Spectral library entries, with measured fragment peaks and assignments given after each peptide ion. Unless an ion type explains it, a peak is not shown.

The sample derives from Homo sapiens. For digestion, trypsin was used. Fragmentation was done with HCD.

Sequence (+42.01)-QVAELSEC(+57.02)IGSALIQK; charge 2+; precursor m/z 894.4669
101.07   40 "imm. Q" | 102.06   11 "imm. E" | 129.10   31 "y1-H2O" | 130.09   19 "y1-NH3" | 143.08   11 "a1" | 143.12   11 "internal VA-CO" | 147.11   31 "y1" | 171.08   97 "b1"
171.11   23 "internal VA" | 173.09   16 "internal AE-CO" | 201.09   29 "internal AE" | 242.15   18 "a2" | 257.16   22 "y2-H2O" | 258.14   36 "y2-NH3" | 270.14   100 "b2" | 275.17   31 "y2"
300.16   52 "internal VAE" | 329.18   9 "internal IGSA" | 341.18   66 "b3" | 388.25   26 "y3" | 470.23   76 "b4" | 501.34   22 "y4" | 572.37   13 "y5" | 583.31   32 "b5"
659.41   11 "y6" | 716.43   42 "y7" | 829.51   12 "y8" | 989.55   20 "y9" | 1118.58   11 "y10" | 1205.62   41 "y11" | 1318.69   17 "y12" | 1447.75   9 "y13"
Reliability: high, 99%